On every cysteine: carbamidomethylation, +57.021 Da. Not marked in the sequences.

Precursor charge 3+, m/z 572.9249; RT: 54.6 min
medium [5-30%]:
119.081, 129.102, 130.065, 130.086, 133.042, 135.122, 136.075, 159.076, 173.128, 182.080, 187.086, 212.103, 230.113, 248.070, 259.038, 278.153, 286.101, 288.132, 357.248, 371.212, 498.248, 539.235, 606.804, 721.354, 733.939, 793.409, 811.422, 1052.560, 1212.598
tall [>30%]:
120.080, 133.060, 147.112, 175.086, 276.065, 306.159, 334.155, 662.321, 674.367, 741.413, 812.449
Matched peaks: {"y(1) +K": 147.112, "y(2) +M": 278.153, "y(5) +PWL": 674.367, "y(6) +H": 811.422, "y(8) +LQ": 1052.560, "y(9) +C": 1212.598, "y(9)^2+": 606.804, "y(11)^2+ +TQ": 721.354, "b(2) +DC": 276.065, "y(1)-H2O": 129.102, "y(1)-NH3": 130.086, "y(10)-NH3^2+": 662.321, "a(2)": 248.070, "internal CLQH": 539.235, "immonium C(cam)": 133.042}
Peptide candidates:
1) DCTQCLQHPWLMK	0.99
Calculated mass: 1715.7582 Da; Share of listed intensity explained: 36%; From protein: Myosin light chain kinase, smooth muscle (MYLK, Q15746); Neutral mass: 1715.753 Da

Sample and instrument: The sample derives from Homo sapiens. Sample details: strain: HCA2-hTert; material: primary fibroblasts; genotype: ATG7 knockout; treatment: heavy SILAC labeling (13C6 Arg, 13C6 Lys); time: 4 days of labeling; medium: SILAC MEM with 15% dialyzed FBS; setting: confluent quiescent culture. Fragmentation was done with HCD.